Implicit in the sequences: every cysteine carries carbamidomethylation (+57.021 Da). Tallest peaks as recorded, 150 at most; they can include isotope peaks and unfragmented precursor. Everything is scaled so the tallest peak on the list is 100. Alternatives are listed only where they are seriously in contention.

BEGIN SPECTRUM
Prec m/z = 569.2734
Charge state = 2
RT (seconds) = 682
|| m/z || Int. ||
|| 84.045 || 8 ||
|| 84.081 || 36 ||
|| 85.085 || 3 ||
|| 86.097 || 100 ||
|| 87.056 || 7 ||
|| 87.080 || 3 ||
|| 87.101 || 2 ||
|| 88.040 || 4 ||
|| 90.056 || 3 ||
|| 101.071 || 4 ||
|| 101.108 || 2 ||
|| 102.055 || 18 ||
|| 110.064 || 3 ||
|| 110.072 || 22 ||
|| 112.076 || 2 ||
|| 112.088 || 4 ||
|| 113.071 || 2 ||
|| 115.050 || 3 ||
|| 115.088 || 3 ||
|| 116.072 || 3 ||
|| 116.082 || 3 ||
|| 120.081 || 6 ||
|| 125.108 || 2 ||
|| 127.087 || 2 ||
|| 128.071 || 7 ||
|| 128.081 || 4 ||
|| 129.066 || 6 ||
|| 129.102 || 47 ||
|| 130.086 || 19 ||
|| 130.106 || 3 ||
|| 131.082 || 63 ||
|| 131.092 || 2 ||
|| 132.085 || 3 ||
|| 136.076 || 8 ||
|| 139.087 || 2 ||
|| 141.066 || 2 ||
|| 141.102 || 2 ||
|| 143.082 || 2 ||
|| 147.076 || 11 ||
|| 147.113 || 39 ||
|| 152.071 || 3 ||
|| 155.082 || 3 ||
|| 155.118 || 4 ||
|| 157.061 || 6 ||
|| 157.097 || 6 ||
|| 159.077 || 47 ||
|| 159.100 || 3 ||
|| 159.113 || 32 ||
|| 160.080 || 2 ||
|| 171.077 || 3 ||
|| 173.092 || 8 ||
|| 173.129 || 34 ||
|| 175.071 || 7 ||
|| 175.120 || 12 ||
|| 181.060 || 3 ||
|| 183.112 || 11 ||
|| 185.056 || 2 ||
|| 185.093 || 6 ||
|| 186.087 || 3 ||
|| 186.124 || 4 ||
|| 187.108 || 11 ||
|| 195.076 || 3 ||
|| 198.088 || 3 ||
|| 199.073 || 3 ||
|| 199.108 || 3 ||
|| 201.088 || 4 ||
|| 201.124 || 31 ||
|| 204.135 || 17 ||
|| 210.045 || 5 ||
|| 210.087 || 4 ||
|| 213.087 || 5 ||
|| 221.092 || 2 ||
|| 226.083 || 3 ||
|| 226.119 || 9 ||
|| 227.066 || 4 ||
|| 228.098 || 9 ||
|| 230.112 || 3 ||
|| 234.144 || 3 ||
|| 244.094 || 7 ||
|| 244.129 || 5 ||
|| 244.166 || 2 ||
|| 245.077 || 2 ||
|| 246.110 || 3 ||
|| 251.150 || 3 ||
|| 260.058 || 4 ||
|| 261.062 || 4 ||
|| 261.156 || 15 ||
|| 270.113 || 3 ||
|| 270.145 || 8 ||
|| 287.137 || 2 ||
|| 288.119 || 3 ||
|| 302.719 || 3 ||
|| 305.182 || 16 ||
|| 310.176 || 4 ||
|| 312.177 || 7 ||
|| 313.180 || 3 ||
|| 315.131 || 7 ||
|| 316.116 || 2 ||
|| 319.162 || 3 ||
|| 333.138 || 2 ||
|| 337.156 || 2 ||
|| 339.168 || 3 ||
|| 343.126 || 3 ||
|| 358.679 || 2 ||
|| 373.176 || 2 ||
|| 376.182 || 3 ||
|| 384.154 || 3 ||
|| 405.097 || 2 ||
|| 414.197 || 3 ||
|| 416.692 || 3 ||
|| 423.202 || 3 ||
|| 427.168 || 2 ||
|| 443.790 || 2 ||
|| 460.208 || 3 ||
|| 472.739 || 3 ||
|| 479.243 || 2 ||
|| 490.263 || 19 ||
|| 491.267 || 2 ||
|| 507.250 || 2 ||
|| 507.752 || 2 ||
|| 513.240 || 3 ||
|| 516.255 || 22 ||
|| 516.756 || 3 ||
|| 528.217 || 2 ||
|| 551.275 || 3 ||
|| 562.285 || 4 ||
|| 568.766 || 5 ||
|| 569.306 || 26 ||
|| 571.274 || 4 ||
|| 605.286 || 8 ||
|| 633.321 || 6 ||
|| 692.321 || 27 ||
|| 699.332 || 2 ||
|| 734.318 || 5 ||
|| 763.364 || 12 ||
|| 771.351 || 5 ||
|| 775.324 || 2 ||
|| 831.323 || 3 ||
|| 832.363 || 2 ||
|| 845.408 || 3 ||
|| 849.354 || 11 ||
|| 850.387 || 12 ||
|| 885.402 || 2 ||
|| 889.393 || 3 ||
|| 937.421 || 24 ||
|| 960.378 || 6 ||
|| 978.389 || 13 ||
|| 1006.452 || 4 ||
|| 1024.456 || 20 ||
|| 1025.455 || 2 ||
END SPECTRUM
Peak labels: 147.113: y_1+, 204.135: y_2+, 305.182: y_3+, 490.263: y_5+, 605.286: y_6+, 692.321: y_7+, 763.364: y_8+, 850.387: y_9+, 937.421: y_10+, 1024.456: y_11+, 201.124: b_2+, 129.102: y_1-H2O+, 130.086: y_1-NH3+, 186.124: y_2-H2O+, 187.108: y_2-NH3+, 373.176: y_8-H2O++, 416.692: y_9-H2O++, 460.208: y_10-H2O++, 1006.452: y_11-H2O+, 183.112: b_2-H2O+, 270.145: b_3-H2O+, 173.129: a_2+, 228.098: int SSA-H2O, 246.110: int SSA, 287.137: int GQT, 333.138: int SSSA, 84.045: imm(Q-NH3), 84.081: imm(K-NH3), 86.097: imm(L/I), 88.040: imm(D), 101.071: imm(Q), 101.108: imm(K), 85.085: imm(K-NH3) iso1, 87.101: imm(L/I) iso1, 130.106: y_1-H2O+ iso1, 491.267: y_5+ iso1, 1025.455: y_11+ iso1
Top hit: ISSSASDGQTGK
Certainty: very strong
Modified residues: none | Molecular formula: C44H76N14O21 | Mass error: +1.1 ppm | Explained intensity: 46% | From protein: Lipid droplet-regulating VLDL assembly factor AUP1 homolog (F44B9.5, P34426) | Protein positions: 347-358 | Organism: Caenorhabditis elegans | Observed mass: 1136.532 Da | Stretches of unproven order: G8-Q9

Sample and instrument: Species in the dataset: Caenorhabditis elegans and Homo sapiens. The proteins were cleaved with trypsin. For these measurements the instrument was Q Exactive HF and fragmentation was done by HCD.